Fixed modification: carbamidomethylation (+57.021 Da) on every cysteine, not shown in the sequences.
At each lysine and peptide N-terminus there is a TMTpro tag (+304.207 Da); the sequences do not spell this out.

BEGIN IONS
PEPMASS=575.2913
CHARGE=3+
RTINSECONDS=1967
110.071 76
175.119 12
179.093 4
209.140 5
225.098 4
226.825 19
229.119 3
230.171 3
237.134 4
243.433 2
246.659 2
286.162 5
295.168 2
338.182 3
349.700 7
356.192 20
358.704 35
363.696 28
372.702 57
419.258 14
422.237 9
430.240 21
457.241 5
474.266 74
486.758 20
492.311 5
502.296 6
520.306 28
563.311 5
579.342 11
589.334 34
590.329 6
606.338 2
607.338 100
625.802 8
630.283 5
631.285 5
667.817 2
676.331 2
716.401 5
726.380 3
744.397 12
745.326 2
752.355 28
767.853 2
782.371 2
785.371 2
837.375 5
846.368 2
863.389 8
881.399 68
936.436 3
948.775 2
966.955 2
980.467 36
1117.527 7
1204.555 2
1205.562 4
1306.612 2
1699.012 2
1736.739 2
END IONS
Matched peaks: imm H at 110.071; y1 at 175.119; int HV-CO at 209.140; int SH at 225.098; int VE at 229.119; int HV at 237.134; y3-NH3 at 356.192; b4-H2O++ at 363.696; b4++ at 372.702; b1 at 419.258; b5++ at 422.237; y4-NH3 at 457.241; y4 at 474.266; b6++ at 486.758; a2 at 492.311; b2-H2O at 502.296; b2 at 520.306; a3 at 579.342; b3 at 607.338; b8++ at 625.802; b9-NH3++ at 667.817; b9++ at 676.331; a4 at 716.401; b4-H2O at 726.380; b4 at 744.397; y6 at 752.355; y7-H2O at 863.389; y7 at 881.399; y8 at 980.467; y9 at 1117.527; y10 at 1204.555
What it could be:
1. NTSHVEYDTPTR 0.99
Mods: only the fixed ones
Calculated mass: 1722.8498 Da
Mass error: +1.3 ppm
Intensity explained: 78%
Cleavage: one end was not made by the enzyme
Stretches of unproven order: Y7-D8, P10-T11

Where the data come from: Protein cleavage by trypsin. MS used: Orbitrap Fusion Lumos.